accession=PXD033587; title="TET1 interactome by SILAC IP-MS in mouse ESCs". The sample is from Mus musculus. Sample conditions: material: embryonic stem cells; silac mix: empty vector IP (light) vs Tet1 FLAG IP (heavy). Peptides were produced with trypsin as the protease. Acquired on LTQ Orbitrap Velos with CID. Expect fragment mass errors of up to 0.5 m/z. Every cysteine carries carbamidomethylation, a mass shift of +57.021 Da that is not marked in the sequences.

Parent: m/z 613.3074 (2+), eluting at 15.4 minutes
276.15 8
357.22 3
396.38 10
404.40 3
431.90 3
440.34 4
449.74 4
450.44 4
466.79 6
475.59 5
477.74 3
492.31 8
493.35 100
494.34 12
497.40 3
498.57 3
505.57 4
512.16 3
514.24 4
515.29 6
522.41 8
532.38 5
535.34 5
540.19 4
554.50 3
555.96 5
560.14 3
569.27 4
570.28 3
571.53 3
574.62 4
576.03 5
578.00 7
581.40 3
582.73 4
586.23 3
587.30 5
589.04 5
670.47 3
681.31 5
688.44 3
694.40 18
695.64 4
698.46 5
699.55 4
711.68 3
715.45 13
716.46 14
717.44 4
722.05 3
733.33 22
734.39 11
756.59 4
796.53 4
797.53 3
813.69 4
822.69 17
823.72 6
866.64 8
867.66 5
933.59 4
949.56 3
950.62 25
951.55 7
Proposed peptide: FQQQSNPPNR(+10)
Est. probability: 99%
Modified residues: a heavy SILAC label on R10
Formula: C45[13C]6H78N14[15N]4O17
Theoretical neutral mass: 1224.5875 Da
Error: +10.4 ppm
Explained intensity: 60%
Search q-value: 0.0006
Protein: Protein TANC1 (Tanc1, Q0VGY8)
Location: 1730-1739
Identified fragments:
276.15 8 b2
357.22 3 ?
396.38 10 y3
404.40 3 b3
431.90 3 ?
440.34 4 ?
449.74 4 ?
450.44 4 ?
466.79 6 ?
475.59 5 ?
477.74 3 ?
492.31 8 ?
493.35 100 y4
494.34 12 y4 iso1
497.40 3 ?
498.57 3 ?
505.57 4 ?
512.16 3 ?
514.24 4 b4-18
515.29 6 b4-17
522.41 8 ?
532.38 5 b4
535.34 5 ?
540.19 4 ?
554.50 3 ?
555.96 5 ?
560.14 3 ?
569.27 4 ?
570.28 3 ?
571.53 3 ?
574.62 4 ?
576.03 5 ?
578.00 7 ?
581.40 3 ?
582.73 4 ?
586.23 3 ?
587.30 5 ?
589.04 5 ?
670.47 3 ?
681.31 5 ?
688.44 3 ?
694.40 18 y6
695.64 4 ?
698.46 5 ?
699.55 4 ?
711.68 3 ?
715.45 13 b6-18
716.46 14 b6-17
717.44 4 b6-17 iso1
722.05 3 ?
733.33 22 b6
734.39 11 b6 iso1
756.59 4 ?
796.53 4 ?
797.53 3 ?
813.69 4 ?
822.69 17 y7
823.72 6 y7 iso1
866.64 8 ?
867.66 5 ?
933.59 4 ?
949.56 3 ?
950.62 25 y8
951.55 7 y8 iso1